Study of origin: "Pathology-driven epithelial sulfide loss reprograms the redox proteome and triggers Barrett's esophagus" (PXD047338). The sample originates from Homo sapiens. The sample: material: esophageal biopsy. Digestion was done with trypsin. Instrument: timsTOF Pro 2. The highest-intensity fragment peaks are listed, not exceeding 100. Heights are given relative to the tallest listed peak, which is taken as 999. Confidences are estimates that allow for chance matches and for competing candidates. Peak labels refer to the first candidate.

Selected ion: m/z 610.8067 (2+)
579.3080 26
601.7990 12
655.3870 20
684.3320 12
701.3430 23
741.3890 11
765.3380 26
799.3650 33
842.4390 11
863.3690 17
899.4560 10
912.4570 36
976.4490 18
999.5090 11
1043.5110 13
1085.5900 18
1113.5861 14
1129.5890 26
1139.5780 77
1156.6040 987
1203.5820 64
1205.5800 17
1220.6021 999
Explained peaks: 741.3890 = b_6 | 842.4390 = b_7 +T | 899.4560 = b_8 +G | 863.3690 = y_7-NH3 | 976.4490 = y_8-NH3 | 601.7990 = precursor-H2O^2+ | 1220.6021 = precursor
Suggested sequence: NLIDRETGM[Oxidation]R
Chance of being right: 0.90
Other possibilities: none found
Mods: oxidation on M9; Theoretical neutral mass: 1219.5979 Da; Mass error: +0.8 ppm; Intensity explained: 43%; Bond coverage: 3 of 9; Taxon: Homo sapiens; Observed mass: 1219.599 Da; Stretches of unproven order: N1-E6, M9-R10